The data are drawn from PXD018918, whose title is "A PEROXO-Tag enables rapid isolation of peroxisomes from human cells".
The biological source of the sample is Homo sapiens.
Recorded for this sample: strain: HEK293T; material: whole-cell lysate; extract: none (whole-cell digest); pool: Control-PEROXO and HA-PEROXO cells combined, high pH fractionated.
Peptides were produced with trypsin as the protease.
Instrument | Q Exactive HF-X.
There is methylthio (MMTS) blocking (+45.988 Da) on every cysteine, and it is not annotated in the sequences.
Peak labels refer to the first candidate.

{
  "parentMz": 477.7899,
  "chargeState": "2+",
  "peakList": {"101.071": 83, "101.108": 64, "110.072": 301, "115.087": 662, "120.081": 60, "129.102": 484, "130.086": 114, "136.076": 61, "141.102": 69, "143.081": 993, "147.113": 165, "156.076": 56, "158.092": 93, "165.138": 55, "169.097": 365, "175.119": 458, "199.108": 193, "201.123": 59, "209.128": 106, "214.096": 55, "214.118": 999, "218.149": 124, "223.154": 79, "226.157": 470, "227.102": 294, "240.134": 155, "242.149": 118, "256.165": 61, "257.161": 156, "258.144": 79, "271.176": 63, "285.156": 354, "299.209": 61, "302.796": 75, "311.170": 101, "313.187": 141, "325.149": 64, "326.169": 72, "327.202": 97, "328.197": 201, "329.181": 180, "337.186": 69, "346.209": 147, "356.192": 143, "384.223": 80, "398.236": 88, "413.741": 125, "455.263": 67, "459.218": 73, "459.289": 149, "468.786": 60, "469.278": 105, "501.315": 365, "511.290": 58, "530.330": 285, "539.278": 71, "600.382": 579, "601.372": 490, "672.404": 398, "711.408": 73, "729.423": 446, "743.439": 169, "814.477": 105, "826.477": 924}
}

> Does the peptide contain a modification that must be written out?
No modification to report.

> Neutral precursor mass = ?
That works out to 953.565 Da: (m/z − 1.00728) × 2.

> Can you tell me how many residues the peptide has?
Peptide length = 9 residues.

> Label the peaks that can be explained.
[(214.12, "int. VGG"), (826.48, "y8"), (600.38, "y6"), (226.16, "b2"), (175.12, "y1"), (729.42, "y7"), (501.32, "y5"), (313.19, "int. VGGV"), (413.74, "y8^2+"), (209.13, "b2-17"), (469.28, "prec-17^2+"), (327.20, "a3"), (158.09, "y1-17"), (711.41, "y7-18"), (326.17, "int. PEV"), (539.28, "int. PEVGGV"), (337.19, "b3-18"), (101.11, "a1"), (271.18, "y2-17"), (468.79, "prec-18^2+"), (511.29, "b5")]

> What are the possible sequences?
1. KPEVGGVIR, confident, 99%

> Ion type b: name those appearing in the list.
b2 and b5.